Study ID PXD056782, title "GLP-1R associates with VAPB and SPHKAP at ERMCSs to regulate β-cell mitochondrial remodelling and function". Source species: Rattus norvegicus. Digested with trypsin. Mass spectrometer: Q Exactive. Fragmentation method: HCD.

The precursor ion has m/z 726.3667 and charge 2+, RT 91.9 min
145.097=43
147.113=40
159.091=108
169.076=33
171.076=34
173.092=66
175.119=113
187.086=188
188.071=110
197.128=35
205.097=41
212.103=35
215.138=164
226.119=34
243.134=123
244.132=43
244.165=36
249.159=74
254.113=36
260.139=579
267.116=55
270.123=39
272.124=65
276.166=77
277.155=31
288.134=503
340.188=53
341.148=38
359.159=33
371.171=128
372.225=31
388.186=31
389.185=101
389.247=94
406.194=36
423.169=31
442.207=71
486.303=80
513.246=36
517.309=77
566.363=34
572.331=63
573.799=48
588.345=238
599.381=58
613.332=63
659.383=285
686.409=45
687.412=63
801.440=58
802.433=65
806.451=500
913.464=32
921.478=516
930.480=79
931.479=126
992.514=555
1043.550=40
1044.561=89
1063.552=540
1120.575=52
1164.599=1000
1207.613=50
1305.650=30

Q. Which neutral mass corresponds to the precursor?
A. In daltons, 1450.719, from (m/z − 1.00728) × 2.

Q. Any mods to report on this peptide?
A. No, nothing to report.

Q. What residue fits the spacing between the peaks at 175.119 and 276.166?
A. The gap equals 101.047 and corresponds to threonine (T), which has a residue mass of 101.048.

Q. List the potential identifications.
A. {"TWTAADFAAQITR": "99%"}

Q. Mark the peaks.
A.
  145.097 internal-TA-CO
  159.091 W immonium
  173.092 internal-TA
  175.119 y1+
  197.128 internal-IT-H2O
  215.138 internal-IT
  260.139 a2+
  270.123 b2-H2O+
  276.166 y2+
  288.134 b2+
  359.159 internal-TAAD
  371.171 b3-H2O+
  372.225 y3-NH3+
  389.185 b3+
  389.247 y3+
  442.207 b4-H2O+
  513.246 b5-H2O+
  517.309 y4+
  573.799 y11-H2O++
  588.345 y5+
  659.383 y6+
  806.451 y7+
  921.478 y8+
  992.514 y9+
  1063.552 y10+
  1164.599 y11+

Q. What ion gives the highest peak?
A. m/z 1164.599, ion y11+, the last 11 residues (TAADFAAQITR), charge 1+.

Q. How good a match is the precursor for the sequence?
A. Calculated m/z: 726.3675; error: -1.1 ppm.

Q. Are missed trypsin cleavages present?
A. There are none.

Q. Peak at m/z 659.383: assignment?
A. Assignment for m/z 659.383: y6+, i.e. the last 6 residues (AAQITR), charge 1+.